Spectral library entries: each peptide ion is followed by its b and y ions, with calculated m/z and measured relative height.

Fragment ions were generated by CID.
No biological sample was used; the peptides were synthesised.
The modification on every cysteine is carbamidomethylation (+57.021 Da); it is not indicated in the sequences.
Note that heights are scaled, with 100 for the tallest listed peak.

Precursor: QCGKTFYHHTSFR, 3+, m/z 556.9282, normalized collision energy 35
1. 324.167; 50 (y5++)
2. 392.696; 20 (y6++)
3. 409.219; 10 (y3+)
4. 474.213; 10 (b4+)
5. 510.267; 50 (y4+)
6. 511.729; 20 (b8++)
7. 547.762; 100 (y8++)
8. 598.286; 40 (y9++)
9. 647.326; 50 (y5+)
10. 690.844; 40 (y11++)

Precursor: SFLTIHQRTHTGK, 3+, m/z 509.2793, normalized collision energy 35
1. 235.108; 13 (b2+)
2. 348.192; 3 (b3+)
3. 414.228; 4 (y7++)
4. 449.239; 2 (b4+)
5. 482.757; 7 (y8++)
6. 492.275; 1 (b8++)
7. 539.299; 6 (y9++)
8. 589.823; 24 (y10++)
9. 611.328; 2 (b10++)
10. 646.365; 100 (y11++)
11. 690.363; 3 (b12++)
12. 699.382; 5 (b6+)
13. 719.899; 2 (y12++)

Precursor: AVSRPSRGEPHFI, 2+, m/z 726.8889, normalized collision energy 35
1. 279.170; 3 (y2+)
2. 414.246; 38 (b4+)
3. 416.229; 16 (y3+)
4. 428.227; 9 (y7++)
5. 470.752; 44 (b9++)
6. 471.743; 6 (y8++)
7. 511.299; 6 (b5+)
8. 513.282; 59 (y4+)
9. 520.270; 6 (y9++)
10. 587.807; 56 (b11++)
11. 598.331; 22 (b6+)
12. 642.325; 16 (y5+)
13. 661.342; 100 (b12++)
14. 691.370; 19 (y12++)
15. 699.346; 34 (y6+)
16. 754.432; 25 (b7+)
17. 811.453; 31 (b8+)
18. 855.447; 3 (y7+)
19. 940.496; 75 (b9+)
20. 1039.532; 75 (y9+)